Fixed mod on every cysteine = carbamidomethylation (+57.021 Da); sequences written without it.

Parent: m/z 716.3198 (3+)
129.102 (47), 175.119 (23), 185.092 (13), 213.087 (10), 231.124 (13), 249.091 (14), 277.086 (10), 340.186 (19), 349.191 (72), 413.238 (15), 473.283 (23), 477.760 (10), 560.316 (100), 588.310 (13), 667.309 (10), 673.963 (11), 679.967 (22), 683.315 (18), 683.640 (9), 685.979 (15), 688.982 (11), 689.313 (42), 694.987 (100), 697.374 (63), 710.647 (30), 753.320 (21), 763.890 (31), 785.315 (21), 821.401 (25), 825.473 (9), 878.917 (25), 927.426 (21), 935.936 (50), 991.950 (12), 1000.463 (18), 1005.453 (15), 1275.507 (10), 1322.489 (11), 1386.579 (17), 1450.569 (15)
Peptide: M[Oxidation]ENDDGRTEEEKHSAVQR (prob. 0.99)
PTMs: oxidation on M1 | Elemental formula: C83H135N29O36S | Calculated monoisotopic mass: 2145.9345 Da | Protein's organism: Homo sapiens | Observed mass: 2145.938 Da | Order taken from the database: G6-E10, A15-Q17
Fragment annotation: 175.12 -> y1, 213.09 -> b2-CH4SO, 249.09 -> a2, 277.09 -> b2, 340.19 -> y6-H2O(2+), 349.19 -> y6(2+), 413.24 -> y7(2+), 473.28 -> y4, 477.76 -> y8(2+), 560.32 -> y5, 667.31 -> y17(3+), 694.99 -> precursor-CH4SO(3+), 697.37 -> y6, 710.65 -> precursor-NH3(3+), 763.89 -> y13(2+), 785.32 -> b13-H2O(2+), 821.40 -> y14(2+), 825.47 -> y7, 878.92 -> y15(2+), 927.43 -> y16-NH3(2+), 935.94 -> y16(2+), 991.95 -> y17-NH3(2+), 1000.46 -> y17(2+), 1322.49 -> b11, 1386.58 -> b12-CH4SO, 1450.57 -> b12

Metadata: The origin of the sample is Homo sapiens. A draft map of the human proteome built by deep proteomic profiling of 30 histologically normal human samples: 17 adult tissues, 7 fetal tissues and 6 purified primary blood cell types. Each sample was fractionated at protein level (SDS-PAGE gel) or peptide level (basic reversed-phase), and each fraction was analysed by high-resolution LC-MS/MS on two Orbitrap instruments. Conditions of this sample: clinical group: histologically normal; time: fetal; material: gut; extract: basic reversed-phase peptide fractionation; method: basic reversed-phase fractionation, LTQ Orbitrap Elite; fraction: 02. Fragmentation by HCD.